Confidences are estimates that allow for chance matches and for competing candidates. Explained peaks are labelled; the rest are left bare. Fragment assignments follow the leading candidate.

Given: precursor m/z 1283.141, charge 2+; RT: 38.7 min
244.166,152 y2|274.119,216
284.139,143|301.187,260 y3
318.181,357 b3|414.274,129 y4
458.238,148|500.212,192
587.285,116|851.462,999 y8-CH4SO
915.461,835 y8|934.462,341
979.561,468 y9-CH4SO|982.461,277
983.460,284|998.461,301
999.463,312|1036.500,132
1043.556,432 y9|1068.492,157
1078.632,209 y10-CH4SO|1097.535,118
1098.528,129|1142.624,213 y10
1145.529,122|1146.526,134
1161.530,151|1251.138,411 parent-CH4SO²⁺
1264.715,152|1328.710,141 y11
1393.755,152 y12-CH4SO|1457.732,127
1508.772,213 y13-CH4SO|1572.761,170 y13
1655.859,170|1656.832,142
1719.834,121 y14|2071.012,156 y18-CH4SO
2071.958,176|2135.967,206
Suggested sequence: LGFLSAEQFDEWVKPEQM(ox)LGPK
Posterior probability: 99%
Mods: oxidation on M18
Matched intensity: 56%
Observed mass: 2564.267 Da
Order taken from the database: L1-F3, L4-Q8, D10-E11, P15-M18, P21-K22

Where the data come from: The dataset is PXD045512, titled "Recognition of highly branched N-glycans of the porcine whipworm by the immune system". The sample was sourced from Trichuris suis. The proteins underwent trypsin digestion. Tandem mass spectra were obtained on Q Exactive.